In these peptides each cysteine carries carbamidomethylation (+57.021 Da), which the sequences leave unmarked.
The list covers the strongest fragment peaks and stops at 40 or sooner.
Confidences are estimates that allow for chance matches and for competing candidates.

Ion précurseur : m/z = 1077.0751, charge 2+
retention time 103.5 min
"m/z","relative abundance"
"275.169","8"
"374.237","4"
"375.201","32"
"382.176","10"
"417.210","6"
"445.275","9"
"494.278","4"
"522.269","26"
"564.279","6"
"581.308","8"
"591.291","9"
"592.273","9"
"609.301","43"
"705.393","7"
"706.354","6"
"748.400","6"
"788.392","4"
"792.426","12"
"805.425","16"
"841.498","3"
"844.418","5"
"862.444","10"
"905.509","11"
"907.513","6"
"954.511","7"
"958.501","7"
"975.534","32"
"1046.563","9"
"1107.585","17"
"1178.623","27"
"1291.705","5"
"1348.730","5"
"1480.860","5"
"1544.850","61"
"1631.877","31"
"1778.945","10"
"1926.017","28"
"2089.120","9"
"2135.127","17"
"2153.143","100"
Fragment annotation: 275.169 y3, 374.237 y4, 375.201 b3, 382.176 int FFS, 445.275 y5, 494.278 a4, 522.269 b4, 581.308 y12-NH3^2, 591.291 b5-H2O, 592.273 b5-NH3, 609.301 b5, 705.393 y7, 706.354 b6, 788.392 b7-NH3, 792.426 y8, 805.425 b7, 862.444 b8, 905.509 y9, 954.511 y19-H2O^2, 958.501 b9-NH3, 975.534 b9, 1046.563 b10, 1107.585 y11, 1178.623 y12, 1291.705 y13, 1348.730 y14, 1480.860 y16-CH4SO, 1544.850 y16, 1631.877 y17, 1778.945 y18, 1926.017 y19, 2153.143 parent
Suggested sequence: NIFFSPVGIAMALSM[Oxidation]LAVGAK
Conf.: 0.99
Modifications: oxidation on M15
Chemical formula: C99H161N23O26S2
Matched intensity: 91%
Backbone bonds with an ion: 15 of 20
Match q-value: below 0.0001

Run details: Digested with trypsin. Acquired on timsTOF Pro.